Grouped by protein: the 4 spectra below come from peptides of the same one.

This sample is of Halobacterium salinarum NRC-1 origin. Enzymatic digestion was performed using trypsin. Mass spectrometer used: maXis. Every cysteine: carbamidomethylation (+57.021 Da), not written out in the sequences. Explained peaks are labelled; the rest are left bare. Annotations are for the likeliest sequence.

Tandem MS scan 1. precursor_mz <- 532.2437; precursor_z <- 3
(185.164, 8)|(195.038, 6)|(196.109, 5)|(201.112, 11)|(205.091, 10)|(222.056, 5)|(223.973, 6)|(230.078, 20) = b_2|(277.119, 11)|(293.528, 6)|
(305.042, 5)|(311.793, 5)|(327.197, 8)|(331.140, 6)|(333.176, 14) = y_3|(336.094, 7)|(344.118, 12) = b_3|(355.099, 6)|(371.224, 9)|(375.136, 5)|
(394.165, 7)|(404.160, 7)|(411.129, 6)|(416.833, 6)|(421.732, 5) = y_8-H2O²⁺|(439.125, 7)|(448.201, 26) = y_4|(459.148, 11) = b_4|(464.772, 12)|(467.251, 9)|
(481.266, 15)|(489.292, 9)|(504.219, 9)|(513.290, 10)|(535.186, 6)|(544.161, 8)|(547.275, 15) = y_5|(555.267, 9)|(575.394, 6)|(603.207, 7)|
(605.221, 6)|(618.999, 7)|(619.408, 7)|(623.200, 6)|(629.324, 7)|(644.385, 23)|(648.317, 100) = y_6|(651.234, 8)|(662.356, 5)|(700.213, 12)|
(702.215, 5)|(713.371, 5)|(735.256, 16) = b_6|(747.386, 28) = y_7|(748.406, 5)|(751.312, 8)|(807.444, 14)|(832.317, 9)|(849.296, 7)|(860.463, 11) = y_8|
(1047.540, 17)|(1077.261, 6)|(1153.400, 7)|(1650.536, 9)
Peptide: DNNDFELVTVDGEK [99%]

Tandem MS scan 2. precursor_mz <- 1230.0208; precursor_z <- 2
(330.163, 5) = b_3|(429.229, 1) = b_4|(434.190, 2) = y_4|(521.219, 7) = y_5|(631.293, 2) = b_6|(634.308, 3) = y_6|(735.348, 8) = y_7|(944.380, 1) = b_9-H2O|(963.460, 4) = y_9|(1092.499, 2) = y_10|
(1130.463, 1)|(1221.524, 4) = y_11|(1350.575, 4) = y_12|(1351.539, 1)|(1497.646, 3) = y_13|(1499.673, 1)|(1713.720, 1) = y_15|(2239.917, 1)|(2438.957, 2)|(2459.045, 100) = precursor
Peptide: SIEVDSDDTFEEEDITLSDGDK [99%]

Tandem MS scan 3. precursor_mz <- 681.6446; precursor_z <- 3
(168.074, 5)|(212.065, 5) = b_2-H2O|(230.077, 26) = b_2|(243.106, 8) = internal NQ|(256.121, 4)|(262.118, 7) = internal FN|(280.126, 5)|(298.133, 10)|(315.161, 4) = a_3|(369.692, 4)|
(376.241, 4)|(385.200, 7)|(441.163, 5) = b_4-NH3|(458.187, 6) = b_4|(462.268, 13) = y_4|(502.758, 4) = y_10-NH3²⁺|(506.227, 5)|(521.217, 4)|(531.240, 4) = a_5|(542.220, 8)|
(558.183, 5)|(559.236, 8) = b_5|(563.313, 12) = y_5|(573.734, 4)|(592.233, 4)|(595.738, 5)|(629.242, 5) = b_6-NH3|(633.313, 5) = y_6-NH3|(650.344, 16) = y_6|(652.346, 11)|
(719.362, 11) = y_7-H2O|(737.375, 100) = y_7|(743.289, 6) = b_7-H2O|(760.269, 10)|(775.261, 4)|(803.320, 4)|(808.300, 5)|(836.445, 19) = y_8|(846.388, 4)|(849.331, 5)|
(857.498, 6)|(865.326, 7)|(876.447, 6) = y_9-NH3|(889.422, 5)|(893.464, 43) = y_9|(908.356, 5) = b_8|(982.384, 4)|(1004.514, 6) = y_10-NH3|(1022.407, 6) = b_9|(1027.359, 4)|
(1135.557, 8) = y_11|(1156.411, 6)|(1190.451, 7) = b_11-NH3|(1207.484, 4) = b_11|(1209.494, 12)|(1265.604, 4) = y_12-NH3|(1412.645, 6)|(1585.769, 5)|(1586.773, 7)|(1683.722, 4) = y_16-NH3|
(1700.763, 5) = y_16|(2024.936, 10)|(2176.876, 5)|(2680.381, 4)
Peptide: DNIDTSDFNQGVSSTSSIR [99%]

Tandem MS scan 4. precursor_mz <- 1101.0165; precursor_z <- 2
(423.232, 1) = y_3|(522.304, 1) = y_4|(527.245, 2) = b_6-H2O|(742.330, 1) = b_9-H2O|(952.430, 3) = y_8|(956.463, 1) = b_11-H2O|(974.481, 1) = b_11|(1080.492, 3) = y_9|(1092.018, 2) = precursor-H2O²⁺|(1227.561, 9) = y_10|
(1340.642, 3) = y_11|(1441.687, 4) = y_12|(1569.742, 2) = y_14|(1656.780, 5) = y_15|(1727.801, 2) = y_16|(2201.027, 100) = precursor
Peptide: TEGSVASGATIFQGEEDVTFR [99%]

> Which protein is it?
Cell surface glycoprotein (csg, P0DME1).

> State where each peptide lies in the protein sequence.
TEGSVASGATIFQGEEDVTFR (63-83), DNNDFELVTVDGEK (454-467), SIEVDSDDTFEEEDITLSDGDK (468-489), DNIDTSDFNQGVSSTSSIR (520-538).

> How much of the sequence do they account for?
Covered: 76 of 852 residues = 9%.